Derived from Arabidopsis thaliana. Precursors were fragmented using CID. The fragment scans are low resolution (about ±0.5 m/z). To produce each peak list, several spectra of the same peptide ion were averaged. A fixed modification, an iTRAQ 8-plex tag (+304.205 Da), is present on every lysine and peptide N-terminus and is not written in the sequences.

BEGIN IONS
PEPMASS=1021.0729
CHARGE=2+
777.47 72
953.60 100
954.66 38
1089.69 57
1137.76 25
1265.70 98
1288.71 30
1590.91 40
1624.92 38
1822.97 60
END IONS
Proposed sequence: LNEDQLASLSSQK (prob. 0.90)
Chemical formula: C73[13C]14H149N23[15N]2O30; Protein match: Trigger factor-like protein TIG, Chloroplastic (TIG, Q8S9L5); Location: 445-457; Organism: Arabidopsis thaliana; Order taken from the database: L1-D4, L6-A7, S8-L9, S10-Q12
Marked peaks: 953.60 = y6, 954.66 = y6 iso1, 1137.76 = y8, 1265.70 = y9, 1288.71 = b9, 1590.91 = b12